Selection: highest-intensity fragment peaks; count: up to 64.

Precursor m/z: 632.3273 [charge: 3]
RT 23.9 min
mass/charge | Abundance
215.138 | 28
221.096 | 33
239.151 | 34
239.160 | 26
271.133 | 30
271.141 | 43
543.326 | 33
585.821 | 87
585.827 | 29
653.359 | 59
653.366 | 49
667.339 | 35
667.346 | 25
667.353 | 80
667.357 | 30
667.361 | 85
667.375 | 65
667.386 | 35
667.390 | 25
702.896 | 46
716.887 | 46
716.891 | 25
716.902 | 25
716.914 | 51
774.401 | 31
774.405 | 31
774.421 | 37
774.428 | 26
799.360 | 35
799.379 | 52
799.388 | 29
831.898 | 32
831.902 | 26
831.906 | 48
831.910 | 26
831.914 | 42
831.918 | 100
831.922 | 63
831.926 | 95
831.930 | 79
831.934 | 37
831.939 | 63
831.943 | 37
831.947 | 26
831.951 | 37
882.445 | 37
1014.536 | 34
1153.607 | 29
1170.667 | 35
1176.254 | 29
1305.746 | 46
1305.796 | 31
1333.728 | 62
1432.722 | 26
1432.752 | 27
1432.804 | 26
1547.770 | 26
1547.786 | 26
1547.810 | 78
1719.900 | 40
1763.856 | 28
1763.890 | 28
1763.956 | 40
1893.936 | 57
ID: CQKDSLADLVFLVDESL
Assignment confidence: 90%
Mods: none
Calculated mass: 1893.9394 Da
Error: +10.9 ppm
Backbone bonds with an ion: 4 of 16
Source protein: Collagen alpha-5(VI) chain (COL6A5, A8TX70)
Protein positions: 229-245
Order not fixed by the main ion series: C1-L12, E15-S16
Annotation: 1333.728 = b(12), 716.887 = b(13)^2, 882.445 = b(16)^2, 774.401 = b(14)^2, 1763.856 = b(16), 1432.752 = b(13), 1547.770 = b(14), 667.346 = b(12)^2

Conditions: The material is from Homo sapiens. The sample: run type: fraction series; strain: IHW09004; material: HLA-homozygous B lymphoblastoid cells; medium: RPMI with 15% fetal bovine serum and sodium pyruvate; extract: HLA-DQ-bound peptides (SPVL3 antibody affinity eluate); fraction: RP-HPLC fraction 23. Measurement was carried out with no protease digestion. The measurements were made on TripleTOF 5600.